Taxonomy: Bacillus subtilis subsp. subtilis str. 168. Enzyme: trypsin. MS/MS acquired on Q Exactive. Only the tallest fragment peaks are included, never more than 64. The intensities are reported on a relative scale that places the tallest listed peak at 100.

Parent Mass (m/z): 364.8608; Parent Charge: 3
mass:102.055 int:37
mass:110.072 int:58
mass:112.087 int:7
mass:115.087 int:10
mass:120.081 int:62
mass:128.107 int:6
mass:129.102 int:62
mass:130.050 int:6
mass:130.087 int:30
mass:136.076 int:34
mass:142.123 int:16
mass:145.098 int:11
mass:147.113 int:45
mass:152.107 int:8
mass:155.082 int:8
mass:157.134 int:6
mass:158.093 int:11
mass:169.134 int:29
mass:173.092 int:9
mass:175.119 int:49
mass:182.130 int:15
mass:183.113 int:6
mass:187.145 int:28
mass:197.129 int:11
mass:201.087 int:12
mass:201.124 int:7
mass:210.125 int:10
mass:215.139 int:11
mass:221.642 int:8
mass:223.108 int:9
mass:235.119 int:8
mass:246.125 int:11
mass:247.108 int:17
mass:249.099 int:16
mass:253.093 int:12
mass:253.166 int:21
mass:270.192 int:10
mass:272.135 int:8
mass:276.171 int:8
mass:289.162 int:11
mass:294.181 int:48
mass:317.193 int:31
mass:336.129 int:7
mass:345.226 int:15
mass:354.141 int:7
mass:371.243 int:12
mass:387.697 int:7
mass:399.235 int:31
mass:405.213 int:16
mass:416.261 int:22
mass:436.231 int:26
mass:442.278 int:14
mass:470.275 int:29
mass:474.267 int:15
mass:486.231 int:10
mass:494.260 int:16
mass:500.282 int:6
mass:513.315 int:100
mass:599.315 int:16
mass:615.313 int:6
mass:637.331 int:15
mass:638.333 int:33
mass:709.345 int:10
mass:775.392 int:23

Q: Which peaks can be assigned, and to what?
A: 147.113 [y1 +K] | 294.181 [y2 +F] | 494.260 [y4 +AE] | 270.192 [b2 +IR] | 399.235 [b3 +E] | 470.275 [b4 +A] | 599.315 [b5 +E] | 129.102 [y1-H2O] | 130.087 [y1-NH3] | 276.171 [y2-H2O] | 405.213 [y3-H2O] | 253.166 [b2-NH3] | 371.243 [a3] | 442.278 [a4] | 486.231 [int(REAE)] | 102.055 [E immonium] | 112.087 [R-NH3 immonium] | 120.081 [F immonium]

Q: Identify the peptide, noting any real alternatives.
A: IREAEAEFK (very high, 99%)

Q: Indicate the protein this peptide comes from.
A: NDP-glycosyltransferase YjiC (yjiC, O34539), residues 147 to 155.

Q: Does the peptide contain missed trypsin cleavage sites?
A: 1 missed, following R2.